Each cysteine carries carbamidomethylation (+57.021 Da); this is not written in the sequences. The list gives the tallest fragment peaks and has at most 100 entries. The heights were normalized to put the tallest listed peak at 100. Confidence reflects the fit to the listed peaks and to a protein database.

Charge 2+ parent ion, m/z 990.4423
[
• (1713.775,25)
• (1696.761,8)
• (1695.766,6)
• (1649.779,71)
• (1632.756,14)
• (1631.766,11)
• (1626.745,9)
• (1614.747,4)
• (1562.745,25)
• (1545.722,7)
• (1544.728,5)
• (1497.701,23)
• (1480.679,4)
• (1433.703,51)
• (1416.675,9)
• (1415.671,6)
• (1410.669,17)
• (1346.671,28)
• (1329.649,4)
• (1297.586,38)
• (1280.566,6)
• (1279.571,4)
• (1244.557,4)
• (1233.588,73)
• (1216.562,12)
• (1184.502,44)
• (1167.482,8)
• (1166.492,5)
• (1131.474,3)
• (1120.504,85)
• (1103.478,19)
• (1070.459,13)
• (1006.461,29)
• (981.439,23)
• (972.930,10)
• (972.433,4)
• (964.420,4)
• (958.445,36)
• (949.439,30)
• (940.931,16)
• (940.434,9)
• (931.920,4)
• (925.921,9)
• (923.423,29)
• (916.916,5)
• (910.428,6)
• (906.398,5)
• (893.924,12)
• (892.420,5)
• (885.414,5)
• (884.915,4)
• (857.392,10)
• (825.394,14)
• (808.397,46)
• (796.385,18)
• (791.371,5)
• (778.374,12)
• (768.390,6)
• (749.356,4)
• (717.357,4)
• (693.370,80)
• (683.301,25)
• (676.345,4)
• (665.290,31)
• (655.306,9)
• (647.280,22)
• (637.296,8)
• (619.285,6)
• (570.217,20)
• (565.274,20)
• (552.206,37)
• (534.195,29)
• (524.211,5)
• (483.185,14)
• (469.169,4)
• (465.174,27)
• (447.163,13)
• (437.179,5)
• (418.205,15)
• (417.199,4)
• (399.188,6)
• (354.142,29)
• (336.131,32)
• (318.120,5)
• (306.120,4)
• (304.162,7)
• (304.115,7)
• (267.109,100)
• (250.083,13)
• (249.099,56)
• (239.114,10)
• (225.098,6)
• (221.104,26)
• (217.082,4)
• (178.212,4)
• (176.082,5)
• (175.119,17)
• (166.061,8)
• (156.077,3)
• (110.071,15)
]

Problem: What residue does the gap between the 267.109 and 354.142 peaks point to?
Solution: The separation is 87.033, consistent with serine (S) at residue mass 87.032.

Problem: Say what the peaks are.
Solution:
ion	m/z
imm H	110.071
y1	175.119
internal SE	217.082
internal HS	225.098
a2	239.114
b2-18	249.099
b2	267.109
internal SES	304.115
y2	304.162
b3-18	336.131
b3	354.142
internal SESL	417.199
y3	418.205
b4-18	465.174
b4	483.185
b5-18	552.206
y4	565.274
b5	570.217
a6	655.306
b6-18	665.290
y5-17	676.345
b6	683.301
y5	693.370
y12-64^2	717.357
y12^2	749.356
a7	768.390
b7-18	778.374
y6-17	791.371
b7	796.385
y6	808.397
y14-64^2	825.394
y14^2	857.392
b8-18	892.420
y15-64^2	893.924
y7-17	906.398
b8	910.428
y15-18^2	916.916
y7	923.423
y15^2	925.921
precursor-64^2	958.445
precursor-18^2	981.439
y8-64	1006.461
y8	1070.459
y9-64	1120.504
y9-18	1166.492
y9-17	1167.482
y9	1184.502
y10-64	1233.588
y10-18	1279.571
y10-17	1280.566
y10	1297.586
y11-64	1346.671
y11	1410.669
y12-64	1433.703
y12-17	1480.679
y12	1497.701
y13-64	1562.745
y13	1626.745
y14-64	1649.779
y14-18	1695.766
y14-17	1696.761
y14	1713.775

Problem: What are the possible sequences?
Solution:
1. EHSESLLNM[+15.9949]DDKFNER | near certain, 99%